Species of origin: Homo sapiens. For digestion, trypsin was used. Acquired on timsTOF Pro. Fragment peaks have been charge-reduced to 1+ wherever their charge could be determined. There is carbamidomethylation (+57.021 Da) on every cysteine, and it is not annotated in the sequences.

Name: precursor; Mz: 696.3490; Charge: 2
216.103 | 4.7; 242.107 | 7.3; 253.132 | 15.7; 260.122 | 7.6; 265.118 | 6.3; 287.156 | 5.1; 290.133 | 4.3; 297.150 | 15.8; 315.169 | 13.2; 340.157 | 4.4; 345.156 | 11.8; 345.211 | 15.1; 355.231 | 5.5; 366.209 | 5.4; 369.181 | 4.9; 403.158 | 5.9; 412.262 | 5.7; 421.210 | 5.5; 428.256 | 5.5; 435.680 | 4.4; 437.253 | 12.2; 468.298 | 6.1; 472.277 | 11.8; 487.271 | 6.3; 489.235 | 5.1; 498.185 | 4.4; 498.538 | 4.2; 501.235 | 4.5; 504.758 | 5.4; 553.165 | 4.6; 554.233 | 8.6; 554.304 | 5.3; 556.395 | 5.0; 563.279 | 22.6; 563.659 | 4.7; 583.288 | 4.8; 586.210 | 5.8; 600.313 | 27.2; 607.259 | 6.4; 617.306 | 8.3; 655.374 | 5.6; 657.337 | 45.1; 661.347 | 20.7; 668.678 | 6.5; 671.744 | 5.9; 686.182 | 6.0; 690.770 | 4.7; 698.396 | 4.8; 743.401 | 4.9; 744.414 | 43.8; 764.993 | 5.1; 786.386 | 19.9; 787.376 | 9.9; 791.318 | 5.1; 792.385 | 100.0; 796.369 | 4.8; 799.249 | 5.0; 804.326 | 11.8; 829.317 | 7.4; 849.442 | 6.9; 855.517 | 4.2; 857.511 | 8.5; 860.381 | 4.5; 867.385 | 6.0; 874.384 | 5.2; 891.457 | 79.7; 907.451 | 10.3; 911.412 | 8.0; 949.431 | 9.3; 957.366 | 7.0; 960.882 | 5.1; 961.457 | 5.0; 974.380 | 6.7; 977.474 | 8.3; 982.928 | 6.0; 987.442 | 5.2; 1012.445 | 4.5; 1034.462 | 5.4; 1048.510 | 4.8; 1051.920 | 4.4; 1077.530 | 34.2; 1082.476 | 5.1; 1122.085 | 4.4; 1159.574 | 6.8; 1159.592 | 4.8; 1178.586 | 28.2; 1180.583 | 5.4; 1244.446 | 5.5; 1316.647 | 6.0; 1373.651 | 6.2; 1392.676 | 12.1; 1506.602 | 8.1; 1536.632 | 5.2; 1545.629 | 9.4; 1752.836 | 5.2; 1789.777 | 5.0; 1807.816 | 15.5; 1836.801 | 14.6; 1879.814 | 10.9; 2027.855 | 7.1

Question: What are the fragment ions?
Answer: 661.347 [y5], 792.385 [y6], 891.457 [y7], 1077.530 [y8], 1178.586 [y9], 315.169 [b3], 600.313 [b5], 297.150 [b3-H2O], 583.288 [b5-NH3]

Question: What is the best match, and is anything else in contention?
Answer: NVTWVMVNLCR
Match confidence: high, 99%

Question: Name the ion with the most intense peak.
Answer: The signal at m/z 792.385 is annotated y6: the last 6 residues (MVNLCR), charge 1+.

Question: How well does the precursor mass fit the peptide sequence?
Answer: The error is -1.1 ppm relative to the theoretical m/z of 696.3498.